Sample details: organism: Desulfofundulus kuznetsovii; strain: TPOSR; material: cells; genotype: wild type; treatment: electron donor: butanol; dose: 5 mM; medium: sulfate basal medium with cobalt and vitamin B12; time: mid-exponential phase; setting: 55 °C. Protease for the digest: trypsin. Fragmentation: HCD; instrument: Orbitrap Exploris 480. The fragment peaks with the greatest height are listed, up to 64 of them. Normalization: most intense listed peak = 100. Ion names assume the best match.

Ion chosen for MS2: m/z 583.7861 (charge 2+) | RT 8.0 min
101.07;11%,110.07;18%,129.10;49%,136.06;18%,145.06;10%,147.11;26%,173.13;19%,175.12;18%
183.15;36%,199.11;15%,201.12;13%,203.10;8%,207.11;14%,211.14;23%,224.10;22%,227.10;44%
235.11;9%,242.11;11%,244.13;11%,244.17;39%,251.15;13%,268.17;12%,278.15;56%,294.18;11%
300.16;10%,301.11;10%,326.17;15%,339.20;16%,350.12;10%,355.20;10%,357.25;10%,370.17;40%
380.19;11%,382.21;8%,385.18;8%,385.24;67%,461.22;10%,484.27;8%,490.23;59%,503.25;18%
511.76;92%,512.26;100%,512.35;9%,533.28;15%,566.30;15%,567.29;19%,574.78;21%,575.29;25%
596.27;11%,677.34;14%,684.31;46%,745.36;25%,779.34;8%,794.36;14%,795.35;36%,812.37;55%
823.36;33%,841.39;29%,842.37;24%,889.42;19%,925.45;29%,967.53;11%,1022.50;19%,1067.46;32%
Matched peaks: 101.07 = Imm-Q, 110.07 = Imm-H, 129.10 = y1-H2O, 145.06 = b2, 147.11 = y1, 224.10 = b3-H2O, 242.11 = b3, 278.15 = y2, 339.20 = int PLQ, 355.20 = b4, 490.23 = y4, 503.25 = y9-NH3++, 511.76 = y9++, 512.26 = y9++ iso1, 533.28 = int PLQGH, 574.78 = p-H2O++, 575.29 = p-H2O++ iso1, 677.34 = b7, 684.31 = y6, 794.36 = y7-H2O, 795.35 = y7-NH3, 812.37 = y7, 889.42 = b9, 925.45 = y8, 1022.50 = y9
Best match: GSPLQGHPDMK
Confidence: 0.99
Alternatives: n/a
Mods: none
Elemental formula: C49H79N15O16S
Theoretical neutral mass: 1165.5550 Da
Precursor mass error: +2.3 ppm
Share of listed intensity explained: 52%
Termini: one end was not made by the enzyme